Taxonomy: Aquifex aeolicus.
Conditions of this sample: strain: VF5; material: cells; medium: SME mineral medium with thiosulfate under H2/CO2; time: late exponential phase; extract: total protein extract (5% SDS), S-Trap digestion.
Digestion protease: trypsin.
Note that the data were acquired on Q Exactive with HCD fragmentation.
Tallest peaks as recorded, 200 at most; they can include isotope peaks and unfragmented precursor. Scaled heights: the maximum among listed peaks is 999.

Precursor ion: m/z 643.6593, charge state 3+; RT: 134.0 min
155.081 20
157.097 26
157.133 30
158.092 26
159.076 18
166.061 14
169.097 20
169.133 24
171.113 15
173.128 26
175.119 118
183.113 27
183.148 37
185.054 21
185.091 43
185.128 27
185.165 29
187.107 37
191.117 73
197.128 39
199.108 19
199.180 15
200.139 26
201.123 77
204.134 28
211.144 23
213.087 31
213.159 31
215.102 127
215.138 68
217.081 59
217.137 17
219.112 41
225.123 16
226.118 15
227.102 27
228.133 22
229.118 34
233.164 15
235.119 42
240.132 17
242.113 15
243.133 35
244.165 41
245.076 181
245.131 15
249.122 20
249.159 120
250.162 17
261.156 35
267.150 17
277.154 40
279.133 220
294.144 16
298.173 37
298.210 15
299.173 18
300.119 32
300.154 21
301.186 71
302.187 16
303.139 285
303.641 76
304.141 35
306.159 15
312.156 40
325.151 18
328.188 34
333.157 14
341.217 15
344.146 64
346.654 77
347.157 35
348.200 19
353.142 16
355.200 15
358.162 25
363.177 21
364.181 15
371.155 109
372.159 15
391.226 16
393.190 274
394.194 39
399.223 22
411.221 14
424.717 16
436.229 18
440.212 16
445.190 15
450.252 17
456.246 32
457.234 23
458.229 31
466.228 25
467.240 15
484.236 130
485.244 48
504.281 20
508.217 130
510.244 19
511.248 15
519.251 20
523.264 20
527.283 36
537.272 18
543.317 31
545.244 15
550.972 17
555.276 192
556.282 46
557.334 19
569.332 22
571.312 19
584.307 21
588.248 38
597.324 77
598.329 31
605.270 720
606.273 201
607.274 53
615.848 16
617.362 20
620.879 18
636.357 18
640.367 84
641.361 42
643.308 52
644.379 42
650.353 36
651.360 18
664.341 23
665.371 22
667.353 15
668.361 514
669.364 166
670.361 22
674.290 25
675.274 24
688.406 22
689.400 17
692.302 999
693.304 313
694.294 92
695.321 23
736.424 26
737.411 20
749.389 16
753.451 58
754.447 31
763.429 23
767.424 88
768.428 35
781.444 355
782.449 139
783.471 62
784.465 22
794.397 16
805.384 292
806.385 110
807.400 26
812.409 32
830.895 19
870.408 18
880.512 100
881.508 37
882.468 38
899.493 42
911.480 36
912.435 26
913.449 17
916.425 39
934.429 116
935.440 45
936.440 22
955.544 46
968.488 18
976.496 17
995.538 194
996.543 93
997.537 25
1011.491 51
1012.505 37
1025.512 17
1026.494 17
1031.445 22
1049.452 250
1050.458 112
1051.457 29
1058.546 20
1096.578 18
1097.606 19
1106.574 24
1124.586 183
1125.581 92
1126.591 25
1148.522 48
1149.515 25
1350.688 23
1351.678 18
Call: LPSGELAIVDEISPDSMR (confidence 99%)
Molecular formula: C82H137N21O30S
Calculated mass: 1927.9561 Da
Error: -0.0 ppm
Bond coverage: 16 of 17
Protein match: Phosphoribosylaminoimidazole-succinocarboxamide synthase (purC, O67881)
Location: 183-200
Precursor neutral mass: 1927.956 Da
Residues the ladder does not order: L1-P2
Peak identities:
- y1, 175.119
- y2, 306.159
- y3, 393.190
- y4, 508.217
- y5, 605.270
- y5++, 303.139
- y6, 692.302
- y6++, 346.654
- y7, 805.384
- y8, 934.429
- y9, 1049.452
- y10, 1148.522
- b2, 211.144
- b3, 298.173
- b4, 355.200
- b5, 484.236
- b6, 597.324
- b7, 668.361
- b8, 781.444
- b9, 880.512
- b10, 995.538
- b11, 1124.586
- y1-NH3, 158.092
- y5-NH3, 588.248
- y6-H2O, 674.290
- y6-NH3, 675.274
- y8-H2O, 916.425
- y9-H2O, 1031.445
- y15-H2O++, 807.400
- b5-H2O, 466.228
- b7-H2O, 650.353
- b8-H2O, 763.429
- b11-H2O, 1106.574
- a2, 183.148
- a5, 456.246
- a6, 569.332
- a7, 640.367
- a8, 753.451
- int. PS-CO, 157.097
- int. LA-CO, 157.133
- int. IS-CO, 173.128
- int. IS-H2O, 183.113
- int. PS, 185.091
- int. LA, 185.128
- int. IV-CO, 185.165
- int. VD-CO, 187.107
- int. IS, 201.123
- int. PD, 213.087
- int. IV, 213.159
- int. VD, 215.102
- int. EL-CO, 215.138
- int. DE-CO, 217.081
- int. EL-H2O, 225.123
- int. PSG, 242.113
- int. EL, 243.133
- int. DE, 245.076
- int. LAI, 298.210
- int. SPD, 300.119
- int. GEL, 300.154
- int. IVD, 328.188
- int. VDE, 344.146
- int. DEI, 358.162
- int. PSGE, 371.155
- int. AIVD, 399.223
- int. DEIS, 445.190
- int. PSGELA, 555.276
- y5++ isotope, 303.641
- y5++ 2nd isotope, 304.141
- y6++ isotope, 347.157
- int. PSGE isotope, 372.159
- y3 isotope, 394.194
- b5 isotope, 485.244
- int. PSGELA isotope, 556.282
- b6 isotope, 598.329
- y5 isotope, 606.273
- y5 2nd isotope, 607.274
- b7-H2O isotope, 651.360
- b7 isotope, 669.364
- b7 2nd isotope, 670.361
- y6 isotope, 693.304
- b8 isotope, 782.449
- y7 isotope, 806.385
- b9 isotope, 881.508
- y8 isotope, 935.440
- y8 2nd isotope, 936.440
- b10 isotope, 996.543
- y9 isotope, 1050.458
- y9 2nd isotope, 1051.457
- b11 isotope, 1125.581
- b11 2nd isotope, 1126.591